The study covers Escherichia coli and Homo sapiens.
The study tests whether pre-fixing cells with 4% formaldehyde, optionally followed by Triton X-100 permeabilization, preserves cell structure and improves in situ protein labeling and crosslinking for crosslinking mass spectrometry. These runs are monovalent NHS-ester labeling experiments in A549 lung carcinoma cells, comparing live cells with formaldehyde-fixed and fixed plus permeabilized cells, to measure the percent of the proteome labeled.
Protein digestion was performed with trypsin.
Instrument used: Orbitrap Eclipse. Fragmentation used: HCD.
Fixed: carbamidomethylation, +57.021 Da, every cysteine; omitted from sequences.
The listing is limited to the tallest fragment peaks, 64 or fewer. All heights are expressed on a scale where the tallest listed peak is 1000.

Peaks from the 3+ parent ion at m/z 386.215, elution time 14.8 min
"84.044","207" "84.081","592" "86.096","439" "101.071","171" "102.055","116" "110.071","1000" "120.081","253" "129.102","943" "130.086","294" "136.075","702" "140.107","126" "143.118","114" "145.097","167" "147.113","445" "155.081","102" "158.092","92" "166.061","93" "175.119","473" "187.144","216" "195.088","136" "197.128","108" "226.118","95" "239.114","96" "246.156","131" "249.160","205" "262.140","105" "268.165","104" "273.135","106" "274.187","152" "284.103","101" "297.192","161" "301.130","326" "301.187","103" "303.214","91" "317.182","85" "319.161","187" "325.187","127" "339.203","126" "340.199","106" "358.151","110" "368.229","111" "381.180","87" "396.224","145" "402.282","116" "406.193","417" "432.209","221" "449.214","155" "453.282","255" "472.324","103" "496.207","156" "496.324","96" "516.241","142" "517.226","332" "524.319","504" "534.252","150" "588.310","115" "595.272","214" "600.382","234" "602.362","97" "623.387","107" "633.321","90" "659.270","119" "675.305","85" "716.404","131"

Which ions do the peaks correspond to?
147.113  y1 +K
262.140  y2 +D
319.161  y3 +G
406.193  y4 +S
534.252  y5 +Q
633.321  y6 +V
340.199  b4
453.282  b5 +L
524.319  b6 +A
623.387  b7 +V
129.102  y1-H2O
130.086  y1-NH3
195.088  y4-NH3 2+
516.241  y5-H2O
517.226  y5-NH3
496.324  a6
268.165  PGL internal
325.187  GPGL internal
339.203  PGLA internal
84.044  Q-NH3 immonium
84.081  K-NH3 immonium
86.096  L/I immonium
101.071  Q immonium

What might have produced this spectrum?
KGPGLAVQSGDK, probability 99%